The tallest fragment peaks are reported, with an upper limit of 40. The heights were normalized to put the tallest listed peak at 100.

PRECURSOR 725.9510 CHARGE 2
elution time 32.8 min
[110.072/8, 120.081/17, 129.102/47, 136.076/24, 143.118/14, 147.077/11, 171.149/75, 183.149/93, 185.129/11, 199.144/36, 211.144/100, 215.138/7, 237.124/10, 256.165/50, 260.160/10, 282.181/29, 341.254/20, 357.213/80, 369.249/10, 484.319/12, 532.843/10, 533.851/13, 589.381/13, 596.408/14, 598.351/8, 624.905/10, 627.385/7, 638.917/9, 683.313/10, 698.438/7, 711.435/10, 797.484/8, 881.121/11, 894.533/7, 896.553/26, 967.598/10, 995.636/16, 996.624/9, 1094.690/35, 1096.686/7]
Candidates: {"VVGIKVDKGVVPLAG": 0.99}
Modifications: none
Mass error: -3.1 ppm
Matched intensity: 67%
Bonds covered: 9 of 14
Order not shown by the fragments: K5-V6, K8-G9, A14-G15
Assignments:
mz,ion
147.077,y2
171.149,a2
183.149,int PL-CO
185.129,int LA
199.144,b2
211.144,int PL
256.165,b3
260.160,y3
282.181,int PLA
341.254,a4
357.213,y4
369.249,b4
596.408,b6
711.435,b7
896.553,b9
1094.690,b11

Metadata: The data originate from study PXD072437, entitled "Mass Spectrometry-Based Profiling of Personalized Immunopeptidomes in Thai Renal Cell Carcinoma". The origin of the sample is Homo sapiens. Recorded for this sample: material: kidney tumour tissue; clinical group: renal cell carcinoma; extract: HLA class I immunopeptides (W6/32 immunoprecipitation); fraction: 4. Protease digestion: not performed. Run on Q Exactive HF.